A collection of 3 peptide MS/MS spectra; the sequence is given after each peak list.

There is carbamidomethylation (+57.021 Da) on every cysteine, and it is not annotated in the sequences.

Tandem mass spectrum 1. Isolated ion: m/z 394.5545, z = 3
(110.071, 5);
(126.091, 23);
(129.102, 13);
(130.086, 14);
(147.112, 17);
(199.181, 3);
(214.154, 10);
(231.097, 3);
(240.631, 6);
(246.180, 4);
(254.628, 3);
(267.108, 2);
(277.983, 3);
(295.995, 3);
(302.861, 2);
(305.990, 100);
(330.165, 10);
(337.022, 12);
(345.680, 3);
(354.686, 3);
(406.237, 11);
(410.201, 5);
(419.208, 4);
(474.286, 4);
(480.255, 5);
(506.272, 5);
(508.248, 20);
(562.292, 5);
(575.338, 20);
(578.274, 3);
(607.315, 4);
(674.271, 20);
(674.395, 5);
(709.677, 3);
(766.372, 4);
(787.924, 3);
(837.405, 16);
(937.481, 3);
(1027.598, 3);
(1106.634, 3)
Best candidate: (ac)-KAEHVTEVVK
Est. probability: 99%
Could also be: nothing close
Fragment assignments:
508.248,b(4)
575.338,y(5)
147.112,y(1)
837.405,b(7)
130.086,y(1)-NH3
129.102,y(1)-H2O
406.237,y(7)++
214.154,a(2)
330.165,int. VTE
480.255,a(4)
506.272,y(9)++
674.395,y(6)
410.201,b(7)-H2O++
110.071,imm. H
474.286,y(4)
246.180,y(2)
419.208,b(7)++
607.315,b(5)
354.686,b(6)++
254.628,b(4)++
345.680,b(6)-H2O++

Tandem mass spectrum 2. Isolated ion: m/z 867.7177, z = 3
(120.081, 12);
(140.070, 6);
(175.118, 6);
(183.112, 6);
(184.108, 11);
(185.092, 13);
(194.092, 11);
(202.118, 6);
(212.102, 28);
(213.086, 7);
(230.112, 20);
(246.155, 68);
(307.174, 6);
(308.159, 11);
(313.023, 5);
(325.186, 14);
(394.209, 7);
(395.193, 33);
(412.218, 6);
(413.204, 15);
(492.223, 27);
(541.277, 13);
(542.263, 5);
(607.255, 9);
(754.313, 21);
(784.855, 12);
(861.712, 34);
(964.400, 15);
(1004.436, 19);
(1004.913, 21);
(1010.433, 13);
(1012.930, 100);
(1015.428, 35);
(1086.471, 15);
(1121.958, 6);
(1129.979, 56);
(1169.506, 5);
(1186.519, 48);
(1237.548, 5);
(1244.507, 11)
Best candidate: QTISFPPRDEWNDFNFDMDAR
Est. probability: 99%
Could also be: nothing close
Fragment assignments:
1012.930,y(16)++
246.155,y(2)
1129.979,y(18)++
1186.519,y(19)++
1015.428,y(8)
861.712,precursor-H2O+++
212.102,b(2)-H2O
492.223,y(4)
754.313,y(6)
230.112,b(2)
964.400,y(15)++
413.204,b(4)-NH3
1086.471,y(17)++
325.186,b(3)-H2O
120.081,imm. F
784.855,b(13)-H2O++
1244.507,y(10)
607.255,y(5)
213.086,b(2)-NH3
412.218,b(4)-H2O
175.118,y(1)
202.118,a(2)
1169.506,b(19)-H2O++

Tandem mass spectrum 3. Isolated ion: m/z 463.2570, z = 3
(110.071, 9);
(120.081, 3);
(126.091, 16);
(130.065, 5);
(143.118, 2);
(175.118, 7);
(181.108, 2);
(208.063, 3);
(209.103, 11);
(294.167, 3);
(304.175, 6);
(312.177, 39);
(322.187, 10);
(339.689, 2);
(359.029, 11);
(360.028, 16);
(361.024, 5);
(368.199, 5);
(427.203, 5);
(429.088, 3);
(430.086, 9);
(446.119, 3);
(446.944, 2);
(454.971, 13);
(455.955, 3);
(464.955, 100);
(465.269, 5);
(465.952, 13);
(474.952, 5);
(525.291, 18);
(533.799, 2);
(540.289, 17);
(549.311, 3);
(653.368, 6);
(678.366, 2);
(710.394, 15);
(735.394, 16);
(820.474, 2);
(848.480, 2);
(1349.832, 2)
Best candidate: HAIWK(ac)GILDHR
Est. probability: 90%
Could also be: (ac)-HAIWKGILDHR [10%]
Localization is not certain.
Fragment assignments (first sequence):
312.177,y(2)
540.289,y(4)
126.091,imm. K(ac)-NH3
735.394,b(6)
710.394,y(6)
209.103,b(2)
322.187,b(3)
110.071,imm. H
175.118,y(1)
653.368,y(5)
304.175,b(3)-H2O
368.199,b(6)++
427.203,y(3)
294.167,y(2)-H2O
181.108,a(2)
339.689,b(5)++
848.480,b(7)
143.118,imm. K(ac)
678.366,b(5)
533.799,y(8)++

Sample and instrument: This sample is of Homo sapiens origin. Protease for the digest: trypsin. Peptides were fragmented with HCD.